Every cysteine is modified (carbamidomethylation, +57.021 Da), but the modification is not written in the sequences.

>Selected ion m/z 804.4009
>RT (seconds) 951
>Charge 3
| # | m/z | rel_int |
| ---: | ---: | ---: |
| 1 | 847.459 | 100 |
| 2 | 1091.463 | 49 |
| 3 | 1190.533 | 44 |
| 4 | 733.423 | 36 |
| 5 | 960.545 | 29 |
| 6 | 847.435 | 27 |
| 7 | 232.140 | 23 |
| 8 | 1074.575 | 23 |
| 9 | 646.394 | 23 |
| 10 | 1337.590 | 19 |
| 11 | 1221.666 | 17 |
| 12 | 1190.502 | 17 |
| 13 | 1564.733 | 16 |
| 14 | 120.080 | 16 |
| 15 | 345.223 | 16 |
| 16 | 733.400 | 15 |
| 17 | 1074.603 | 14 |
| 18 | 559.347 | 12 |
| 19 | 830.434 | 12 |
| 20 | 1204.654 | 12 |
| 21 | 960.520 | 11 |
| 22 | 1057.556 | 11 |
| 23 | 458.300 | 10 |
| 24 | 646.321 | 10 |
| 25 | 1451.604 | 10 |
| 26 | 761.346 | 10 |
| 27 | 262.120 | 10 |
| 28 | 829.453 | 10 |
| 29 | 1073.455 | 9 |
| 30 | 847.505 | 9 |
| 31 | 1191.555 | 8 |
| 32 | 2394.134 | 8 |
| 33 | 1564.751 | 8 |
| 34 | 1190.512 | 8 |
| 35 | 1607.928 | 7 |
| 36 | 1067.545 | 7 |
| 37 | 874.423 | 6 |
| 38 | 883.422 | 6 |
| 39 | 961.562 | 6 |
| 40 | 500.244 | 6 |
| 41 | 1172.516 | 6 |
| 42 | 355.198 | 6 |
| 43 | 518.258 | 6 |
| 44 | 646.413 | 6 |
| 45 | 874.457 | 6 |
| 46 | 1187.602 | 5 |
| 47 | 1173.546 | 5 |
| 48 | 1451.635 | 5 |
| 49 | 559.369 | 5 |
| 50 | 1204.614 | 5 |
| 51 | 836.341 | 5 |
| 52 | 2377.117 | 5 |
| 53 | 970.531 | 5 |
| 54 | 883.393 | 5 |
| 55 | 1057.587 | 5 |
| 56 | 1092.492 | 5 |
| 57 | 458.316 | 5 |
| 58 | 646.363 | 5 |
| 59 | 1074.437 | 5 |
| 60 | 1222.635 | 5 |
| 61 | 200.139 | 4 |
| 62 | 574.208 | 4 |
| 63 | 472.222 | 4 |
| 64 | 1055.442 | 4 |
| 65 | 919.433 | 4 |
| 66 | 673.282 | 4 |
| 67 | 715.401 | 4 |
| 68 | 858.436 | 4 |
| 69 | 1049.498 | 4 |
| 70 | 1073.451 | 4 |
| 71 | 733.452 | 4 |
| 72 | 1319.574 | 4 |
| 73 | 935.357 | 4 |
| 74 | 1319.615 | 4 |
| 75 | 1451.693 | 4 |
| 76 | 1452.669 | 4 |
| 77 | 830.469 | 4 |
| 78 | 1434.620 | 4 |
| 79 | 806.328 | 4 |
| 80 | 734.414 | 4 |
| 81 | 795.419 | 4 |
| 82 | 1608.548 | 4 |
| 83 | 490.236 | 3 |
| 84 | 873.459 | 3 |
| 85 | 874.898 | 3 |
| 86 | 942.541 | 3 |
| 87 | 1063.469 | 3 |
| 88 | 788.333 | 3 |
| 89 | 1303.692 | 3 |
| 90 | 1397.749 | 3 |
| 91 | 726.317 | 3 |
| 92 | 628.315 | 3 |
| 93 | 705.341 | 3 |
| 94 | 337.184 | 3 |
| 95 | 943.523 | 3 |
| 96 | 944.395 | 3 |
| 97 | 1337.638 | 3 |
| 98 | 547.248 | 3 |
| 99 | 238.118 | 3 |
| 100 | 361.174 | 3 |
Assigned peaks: {"847.46": "y8", "1091.46": "b11", "1190.53": "b12", "733.42": "y7", "960.55": "y9", "232.14": "y2", "646.39": "y6", "1337.59": "b13", "1221.67": "y11", "1564.73": "b15", "120.08": "imm. F", "345.22": "y3", "1074.60": "y10", "559.35": "y5", "830.43": "y8-NH3", "1057.56": "y10-NH3", "646.32": "b6", "761.35": "b7", "262.12": "int. FN", "829.45": "y8-H2O", "1073.46": "b11-H2O", "874.42": "y17-H2O++", "500.24": "b5-H2O", "1172.52": "b12-H2O", "355.20": "b4", "518.26": "b5", "1451.64": "b14", "1204.61": "y11-NH3", "458.32": "y4", "1074.44": "b11-NH3", "715.40": "y7-H2O", "1319.57": "b13-H2O", "1434.62": "b14-NH3", "942.54": "y9-H2O", "1063.47": "a11", "1303.69": "y12-NH3", "628.32": "b6-H2O", "337.18": "b4-H2O", "943.52": "y9-NH3", "944.40": "b10-H2O"}
Call: VGPTYQDGSGEVFNLNSSTLIGR
Certainty: 99%
Chemical formula: C104H163N29O37
Theoretical neutral mass: 2410.1765 Da
Precursor error: +1.8 ppm
Intensity explained: 61%
Bond coverage: 15 of 22
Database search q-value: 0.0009
Neutral mass: 2410.181 Da
Stretches of unproven order: V1-T4, G8-E11, G22-R23

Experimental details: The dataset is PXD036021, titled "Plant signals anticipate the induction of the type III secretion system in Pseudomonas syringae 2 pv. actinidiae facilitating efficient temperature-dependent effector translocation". The analysed material came from Pseudomonas syringae. Enzyme used for proteolysis: trypsin. MS/MS acquired on TripleTOF 5600.